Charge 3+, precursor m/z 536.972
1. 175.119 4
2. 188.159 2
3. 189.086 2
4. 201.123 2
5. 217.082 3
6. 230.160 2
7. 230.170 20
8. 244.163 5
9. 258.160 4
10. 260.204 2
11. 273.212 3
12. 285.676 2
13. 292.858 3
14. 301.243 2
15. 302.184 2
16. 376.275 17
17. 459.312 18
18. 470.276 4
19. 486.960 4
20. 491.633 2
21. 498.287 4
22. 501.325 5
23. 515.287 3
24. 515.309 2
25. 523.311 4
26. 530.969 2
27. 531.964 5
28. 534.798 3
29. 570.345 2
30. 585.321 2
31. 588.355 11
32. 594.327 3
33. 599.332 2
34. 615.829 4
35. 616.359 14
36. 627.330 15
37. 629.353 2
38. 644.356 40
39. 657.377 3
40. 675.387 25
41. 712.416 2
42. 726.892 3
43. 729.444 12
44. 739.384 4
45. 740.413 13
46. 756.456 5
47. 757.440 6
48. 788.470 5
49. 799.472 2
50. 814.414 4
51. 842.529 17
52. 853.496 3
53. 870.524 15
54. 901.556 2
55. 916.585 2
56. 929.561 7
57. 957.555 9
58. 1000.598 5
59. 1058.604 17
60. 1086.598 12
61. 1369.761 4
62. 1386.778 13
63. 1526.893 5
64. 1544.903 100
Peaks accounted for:
376.28,y1 +K[TMT6plex]
523.31,y2 +M[Oxidation]
739.38,y4 +SE
515.31,b2 +[TMT6plex]-RE
258.16,b2^2
644.36,b3 +E
757.44,b4 +I
870.52,b5 +L
957.56,b6 +S
1086.60,b7 +E
459.31,y2-64
588.36,y3-64
675.39,y4-64
788.47,y5-64
901.56,y6-64
498.29,b2-17
627.33,b3-17
740.41,b4-17
853.50,b5-17
470.28,b6-18^2
534.80,b7-18^2
616.36,a3
729.44,a4
842.53,a5
929.56,a6
1058.60,a7
530.97,prec-18^3
230.17,whole tag
Top hit: [TMT6plex]-REEILSEM[Oxidation]K[TMT6plex] - 99%
Elemental formula: C63[13C]8H123N15[15N]2O22S | Calculated mass: 1607.8958 Da | Share of listed intensity explained: 58% | Bonds covered: 7 of 8 | Source protein: APOBEC1 complementation factor (A1cf, Q5YD48) | Residues: 149-157 | Taxon: Mus musculus | Observed mass: 1607.894 Da | Order not fixed by the main ion series: R1-E2

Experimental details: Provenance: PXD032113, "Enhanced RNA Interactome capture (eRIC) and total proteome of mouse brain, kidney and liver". The sample analysed here came from Mus musculus. Conditions of this sample: strain: C57BL/6J; genotype: wild type. The protein sample was treated with trypsin for digestion. The mass spectrometer used for acquisition was Orbitrap Fusion Lumos.